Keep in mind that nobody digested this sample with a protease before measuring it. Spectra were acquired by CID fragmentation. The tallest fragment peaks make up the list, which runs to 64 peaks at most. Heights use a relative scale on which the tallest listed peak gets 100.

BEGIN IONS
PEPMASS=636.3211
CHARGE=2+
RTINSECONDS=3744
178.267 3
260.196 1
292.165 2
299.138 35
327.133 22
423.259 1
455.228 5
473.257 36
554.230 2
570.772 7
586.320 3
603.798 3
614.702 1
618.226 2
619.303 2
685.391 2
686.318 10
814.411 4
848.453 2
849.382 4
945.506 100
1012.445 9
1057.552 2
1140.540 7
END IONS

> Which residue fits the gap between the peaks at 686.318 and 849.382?
Between the peaks lies a gap of 163.064, matching tyrosine (Y), for which the residue mass is 163.063.

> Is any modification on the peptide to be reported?
Modifications to report: none.

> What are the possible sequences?
YYPYVYYKI 99%

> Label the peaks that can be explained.
y2+	260.196
internal YK	292.165
a2+	299.138
b2+	327.133
y3+	423.259
internal YYK	455.228
y7++	473.257
b8++	570.772
y4+	586.320
y5+	685.391
b5+	686.318
internal PYVYYK	814.411
y6+	848.453
b6+	849.382
y7+	945.506
b7+	1012.445
b8+	1140.540

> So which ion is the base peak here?
The ion y7+ accounts for m/z 945.506: the last 7 residues (PYVYYKI), charge 1+.

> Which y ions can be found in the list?
y2, y3, y4, y5, y6 and y7.

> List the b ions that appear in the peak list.
b2, b5, b6, b7 and b8.